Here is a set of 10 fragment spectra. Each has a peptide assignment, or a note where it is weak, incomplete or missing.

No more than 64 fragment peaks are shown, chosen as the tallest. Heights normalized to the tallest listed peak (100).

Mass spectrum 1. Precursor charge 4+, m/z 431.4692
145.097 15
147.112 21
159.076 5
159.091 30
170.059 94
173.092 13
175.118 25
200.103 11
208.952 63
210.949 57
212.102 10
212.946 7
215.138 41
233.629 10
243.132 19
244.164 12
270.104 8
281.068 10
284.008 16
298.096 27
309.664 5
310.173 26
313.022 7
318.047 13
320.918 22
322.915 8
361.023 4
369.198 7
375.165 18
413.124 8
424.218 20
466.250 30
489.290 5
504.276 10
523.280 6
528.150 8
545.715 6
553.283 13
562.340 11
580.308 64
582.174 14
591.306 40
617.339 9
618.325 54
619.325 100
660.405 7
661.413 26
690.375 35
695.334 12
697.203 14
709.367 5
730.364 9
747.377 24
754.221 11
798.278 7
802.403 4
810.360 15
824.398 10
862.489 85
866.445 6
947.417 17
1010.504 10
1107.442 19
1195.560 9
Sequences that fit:
1. YGQKPEVPN(deam)GVSPGHR (fairly confident)
Explained intensity: 8% | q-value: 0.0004 | Order not shown by the fragments: Y1-V7, G10-V11, G14-H15
Ion assignments:
y1 175.118
y4^2 233.629
y3 369.198
y4 466.250
y5 553.283
y7 709.367
b7 802.403
y8 824.398

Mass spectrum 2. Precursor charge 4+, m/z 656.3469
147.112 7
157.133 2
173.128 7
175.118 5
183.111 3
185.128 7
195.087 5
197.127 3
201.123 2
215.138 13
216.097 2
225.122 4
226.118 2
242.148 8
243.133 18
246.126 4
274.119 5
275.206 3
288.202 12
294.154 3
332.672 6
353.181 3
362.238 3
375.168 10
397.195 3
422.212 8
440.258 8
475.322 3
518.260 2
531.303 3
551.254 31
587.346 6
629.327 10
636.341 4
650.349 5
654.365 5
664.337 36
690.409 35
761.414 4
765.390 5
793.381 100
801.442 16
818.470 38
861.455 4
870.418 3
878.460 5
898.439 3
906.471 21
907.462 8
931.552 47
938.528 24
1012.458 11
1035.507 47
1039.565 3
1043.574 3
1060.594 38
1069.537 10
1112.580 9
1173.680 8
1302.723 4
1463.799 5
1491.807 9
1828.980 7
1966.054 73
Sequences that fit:
1. N(deam)RLPGNLFQRWHVPLELQM(ox)TR (doubtful)
2. NRLPGN(deam)LFQRWHVPLELQM(ox)TR (doubtful)
Ion assignments, taking the likeliest candidate:
y1 175.118
y5^2 332.672
y6^2 397.195
y4 551.254
y5 664.337
y6 793.381
y7 906.471

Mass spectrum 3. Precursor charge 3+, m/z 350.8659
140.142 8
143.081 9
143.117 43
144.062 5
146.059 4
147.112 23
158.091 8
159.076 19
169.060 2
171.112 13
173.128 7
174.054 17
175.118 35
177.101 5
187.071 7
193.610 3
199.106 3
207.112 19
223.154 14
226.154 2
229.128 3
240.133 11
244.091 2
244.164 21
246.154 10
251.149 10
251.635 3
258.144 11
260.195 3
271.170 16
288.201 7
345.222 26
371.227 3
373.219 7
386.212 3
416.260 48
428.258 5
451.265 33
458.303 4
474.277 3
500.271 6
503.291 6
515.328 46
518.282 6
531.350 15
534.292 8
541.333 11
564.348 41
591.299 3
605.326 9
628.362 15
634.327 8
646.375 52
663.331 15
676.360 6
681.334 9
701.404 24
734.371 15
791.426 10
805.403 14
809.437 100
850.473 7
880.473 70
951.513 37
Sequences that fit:
1. VAAYDK(me)LEK (fairly confident)
Explained intensity: 40% | Order not shown by the fragments: K6-E8
Ion assignments:
a2 143.117
y1 147.112
b2 171.112
y2-18 258.144
y3-18 371.227
int DK(me)LE 500.271
y4 531.350
int YDK(me)L 534.292
y5-18 628.362
y5 646.375
y6-18 791.426
y6 809.437
y7 880.473
y8 951.513

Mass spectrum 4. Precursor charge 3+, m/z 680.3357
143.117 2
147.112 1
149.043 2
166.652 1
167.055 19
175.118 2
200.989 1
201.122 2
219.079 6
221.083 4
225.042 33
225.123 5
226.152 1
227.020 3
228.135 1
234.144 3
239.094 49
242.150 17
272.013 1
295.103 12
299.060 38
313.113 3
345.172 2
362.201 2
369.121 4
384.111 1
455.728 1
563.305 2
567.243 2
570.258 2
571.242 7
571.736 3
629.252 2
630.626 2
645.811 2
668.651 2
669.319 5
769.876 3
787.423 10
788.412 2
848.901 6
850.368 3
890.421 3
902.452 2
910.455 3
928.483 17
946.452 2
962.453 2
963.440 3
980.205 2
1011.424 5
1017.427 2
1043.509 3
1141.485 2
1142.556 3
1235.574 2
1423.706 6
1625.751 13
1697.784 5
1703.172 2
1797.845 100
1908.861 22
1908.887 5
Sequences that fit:
1. LQTASDESYK(me)DPTNIQSK (leaning)
2. LQTASDE(me)SYKDPTNIQSK (doubtful)
Positional isomers that this scan does not fully resolve.
Ion assignments, taking the likeliest candidate:
y1 147.112
b2-17 225.123
y2 234.144
b2 242.150
y3-17 345.172
y3 362.201
y13^2 769.876
y7 787.423
y15^2 848.901
y16-18^2 890.421
y8 902.452
y17^2 963.440
y12 1423.706
y14 1625.751
y16 1797.845
y17-17 1908.887

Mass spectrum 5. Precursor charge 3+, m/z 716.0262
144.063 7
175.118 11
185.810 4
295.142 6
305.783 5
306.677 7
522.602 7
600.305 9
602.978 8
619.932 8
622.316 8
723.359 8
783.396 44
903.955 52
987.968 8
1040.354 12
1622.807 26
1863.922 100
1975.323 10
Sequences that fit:
1. GPQGPSGPP(ox)GVPGSP(ox)GSSRP(ox)GLR (doubtful)
2. GPQGPSGPP(ox)GVP(ox)GSPGSSRP(ox)GLR (doubtful)
3. GPQGPSGPP(ox)GVP(ox)GSP(ox)GSSRPGLR (doubtful)
Positional isomers that this scan does not fully resolve.
Ion assignments, taking the likeliest candidate:
y1 175.118
y12^2 600.305
y16^2 783.396
y19^2 903.955
y21-17^2 987.968
y17 1622.807
y20 1863.922

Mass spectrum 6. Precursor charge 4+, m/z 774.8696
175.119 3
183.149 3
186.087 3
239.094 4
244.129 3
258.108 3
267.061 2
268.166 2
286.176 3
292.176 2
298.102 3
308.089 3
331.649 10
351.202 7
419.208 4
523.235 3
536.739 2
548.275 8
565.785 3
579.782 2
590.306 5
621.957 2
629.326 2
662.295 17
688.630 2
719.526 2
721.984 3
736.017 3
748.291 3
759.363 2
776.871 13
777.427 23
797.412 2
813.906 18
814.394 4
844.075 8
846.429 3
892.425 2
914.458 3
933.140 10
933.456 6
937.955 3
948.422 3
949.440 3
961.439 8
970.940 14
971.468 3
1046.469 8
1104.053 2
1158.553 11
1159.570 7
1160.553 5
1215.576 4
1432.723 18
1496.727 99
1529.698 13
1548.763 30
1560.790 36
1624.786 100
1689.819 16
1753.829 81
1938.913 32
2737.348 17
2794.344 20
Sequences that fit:
1. GDEGPIGHQGPIGQEGAP(ox)GRPGSPGLP(ox)GM(ox)P(ox)GR (doubtful)
2. GDEGPIGHQGPIGQEGAPGRP(ox)GSPGLP(ox)GM(ox)P(ox)GR (doubtful)
3. GDEGPIGHQGPIGQEGAPGRPGSP(ox)GLP(ox)GM(ox)P(ox)GR (doubtful)
Positional isomers that this scan does not fully resolve.
Ion assignments, taking the likeliest candidate:
y1 175.119
int QG 186.087
int QE 258.108
int GPI 268.166
y6^2 331.649
b11^2 523.235
b12^2 579.782
int PIGHQG 590.306
y6 662.295
b10 948.422
y20-17^2 961.439
b12 1158.553
b13 1215.576
y15-64 1432.723
y15 1496.727
b16 1529.698
y17-64 1560.790
y17 1624.786
y18 1753.829
y20 1938.913

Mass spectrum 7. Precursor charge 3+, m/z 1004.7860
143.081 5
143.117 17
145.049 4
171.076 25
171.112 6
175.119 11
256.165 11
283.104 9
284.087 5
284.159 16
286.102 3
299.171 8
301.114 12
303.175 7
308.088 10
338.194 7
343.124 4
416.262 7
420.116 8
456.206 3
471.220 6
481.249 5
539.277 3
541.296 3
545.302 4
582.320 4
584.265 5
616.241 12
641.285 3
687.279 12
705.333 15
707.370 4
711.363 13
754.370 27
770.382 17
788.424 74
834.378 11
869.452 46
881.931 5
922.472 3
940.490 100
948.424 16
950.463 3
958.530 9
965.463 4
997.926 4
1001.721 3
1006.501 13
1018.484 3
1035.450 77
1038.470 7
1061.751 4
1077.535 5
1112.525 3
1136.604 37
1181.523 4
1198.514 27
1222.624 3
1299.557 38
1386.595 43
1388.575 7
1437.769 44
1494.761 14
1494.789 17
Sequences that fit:
1. KSPC(pam)PSVVAPVC(cam)GSDASTYSNEC(cam)ELQR (leaning)
Ion assignments:
int VA-28 143.117
int VA 171.112
y1 175.119
int PSV 284.159
y2 303.175
y3 416.262
int C(cam)GSD 420.116
y4 545.302
int PVC(cam)GSD 616.241
y10-18^2 641.285
y5 705.333
b7 770.382
y6 834.378
b8 869.452
b9-18 922.472
b9 940.490
y7 948.424
y8 1035.450
b11 1136.604
y9 1198.514
y10 1299.557
y11 1386.595

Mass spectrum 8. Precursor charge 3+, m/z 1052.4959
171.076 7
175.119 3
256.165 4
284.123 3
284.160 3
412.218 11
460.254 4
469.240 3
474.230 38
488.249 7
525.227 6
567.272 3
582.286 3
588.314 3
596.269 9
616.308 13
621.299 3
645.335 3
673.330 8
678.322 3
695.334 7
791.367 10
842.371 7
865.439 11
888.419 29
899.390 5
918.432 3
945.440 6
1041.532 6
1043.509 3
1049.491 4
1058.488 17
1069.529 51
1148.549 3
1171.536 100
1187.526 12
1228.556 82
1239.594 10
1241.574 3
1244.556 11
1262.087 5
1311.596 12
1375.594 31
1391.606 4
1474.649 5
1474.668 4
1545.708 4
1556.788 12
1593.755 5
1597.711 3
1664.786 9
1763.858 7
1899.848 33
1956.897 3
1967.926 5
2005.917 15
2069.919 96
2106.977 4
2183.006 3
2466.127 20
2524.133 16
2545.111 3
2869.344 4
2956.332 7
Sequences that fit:
1. GFDGLAGLPGEKGHRGDPGPSGPPGPPGDDGER picked at isotope +3 (tentative)
Ion assignments:
y1 175.119
y8 842.371
y9 899.390
y15 1391.606
y31^2 1474.668
b17 1664.786

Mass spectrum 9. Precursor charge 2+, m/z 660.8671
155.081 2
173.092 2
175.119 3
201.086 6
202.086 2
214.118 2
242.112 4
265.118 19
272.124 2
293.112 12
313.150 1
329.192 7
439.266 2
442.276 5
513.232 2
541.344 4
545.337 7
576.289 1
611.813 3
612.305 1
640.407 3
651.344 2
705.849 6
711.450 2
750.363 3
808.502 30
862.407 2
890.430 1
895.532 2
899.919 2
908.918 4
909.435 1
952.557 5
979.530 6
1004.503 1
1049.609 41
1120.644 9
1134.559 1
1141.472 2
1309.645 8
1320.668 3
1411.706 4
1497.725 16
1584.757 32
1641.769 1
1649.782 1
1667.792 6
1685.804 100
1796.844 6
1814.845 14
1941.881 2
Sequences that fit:
1. PGGGPVSVELVGPR (doubtful)
2. EAAVLSGPGPPLGR (doubtful)
More than one sequence is compatible with the scan.
Ion assignments, taking the likeliest candidate:
b2 155.081
y1 175.119
y3 329.192
y5 541.344
b8 651.344

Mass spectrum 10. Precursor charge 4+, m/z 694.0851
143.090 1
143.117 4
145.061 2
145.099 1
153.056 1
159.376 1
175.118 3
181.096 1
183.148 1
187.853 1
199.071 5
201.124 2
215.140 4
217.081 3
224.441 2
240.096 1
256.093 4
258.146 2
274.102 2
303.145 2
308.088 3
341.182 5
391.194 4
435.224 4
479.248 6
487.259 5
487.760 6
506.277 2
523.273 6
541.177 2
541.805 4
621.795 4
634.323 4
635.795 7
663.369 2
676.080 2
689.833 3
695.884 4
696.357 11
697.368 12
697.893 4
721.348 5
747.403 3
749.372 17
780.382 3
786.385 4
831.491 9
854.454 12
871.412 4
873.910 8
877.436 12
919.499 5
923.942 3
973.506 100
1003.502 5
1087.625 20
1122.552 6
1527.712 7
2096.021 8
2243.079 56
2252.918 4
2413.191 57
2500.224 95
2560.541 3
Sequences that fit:
1. GSESGIFTNTK(me)ESSSHHPGIAEFPSR (doubtful)
2. GSESGIFTNTKE(me)SSSHHPGIAEFPSR (doubtful)
Positional isomers that this scan does not fully resolve.
Ion assignments, taking the likeliest candidate:
b2 145.061
y1 175.118
int SE-18 199.071
int SE 217.081
b3-18 256.093
int SGI 258.146
b3 274.102
y9^2 487.259
y9^2 M+1 487.760
y4 506.277
parent-17^4 689.833
y9 973.506
y19 2096.021
y20 2243.079
y22 2413.191
y23 2500.224

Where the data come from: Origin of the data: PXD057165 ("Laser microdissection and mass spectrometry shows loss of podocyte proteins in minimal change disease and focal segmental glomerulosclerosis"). Source species: Homo sapiens. Observational proteomic study comparing podocyte proteins in laser-microdissected glomeruli from kidney biopsies of adults with minimal change disease and primary focal segmental glomerulosclerosis against membranous nephropathy (proteinuric control) and time-zero kidney transplant biopsies (nonproteinuric control). Each case was processed and analysed separately by label-free LC-MS/MS. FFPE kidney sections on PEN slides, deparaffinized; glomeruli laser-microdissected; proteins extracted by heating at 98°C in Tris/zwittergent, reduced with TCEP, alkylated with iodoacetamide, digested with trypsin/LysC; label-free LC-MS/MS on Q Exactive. Digestion was done with trypsin. Instrument | Q Exactive.